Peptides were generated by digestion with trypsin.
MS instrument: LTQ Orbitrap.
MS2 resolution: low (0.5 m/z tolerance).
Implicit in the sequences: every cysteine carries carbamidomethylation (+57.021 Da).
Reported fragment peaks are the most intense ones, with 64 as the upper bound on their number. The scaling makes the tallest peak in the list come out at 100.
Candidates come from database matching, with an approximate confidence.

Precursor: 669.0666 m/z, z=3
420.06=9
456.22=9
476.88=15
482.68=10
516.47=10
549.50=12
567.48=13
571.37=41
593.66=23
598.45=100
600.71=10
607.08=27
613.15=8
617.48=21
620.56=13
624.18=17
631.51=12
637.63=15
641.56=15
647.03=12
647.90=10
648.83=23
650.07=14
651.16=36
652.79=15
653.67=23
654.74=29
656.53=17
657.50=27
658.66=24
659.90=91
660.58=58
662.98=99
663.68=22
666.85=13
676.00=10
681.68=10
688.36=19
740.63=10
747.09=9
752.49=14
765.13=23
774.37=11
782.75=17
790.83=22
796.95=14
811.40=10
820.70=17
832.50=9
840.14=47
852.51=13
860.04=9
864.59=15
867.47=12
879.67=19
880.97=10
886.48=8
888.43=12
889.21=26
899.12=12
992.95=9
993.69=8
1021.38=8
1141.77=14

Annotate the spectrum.
420.06: y3, 567.48: b5, 571.37: y11^2+, 607.08: y12^2+, 765.13: b15^2+, 774.37: y7, 864.59: b8, 886.48: b17^2+, 888.43: y8, 1141.77: y11

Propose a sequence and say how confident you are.
- ILKPDLIAPGVNILAGWSK: near certain

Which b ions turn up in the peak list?
b5, b8, b15 and b17.

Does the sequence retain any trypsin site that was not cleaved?
Count: 0.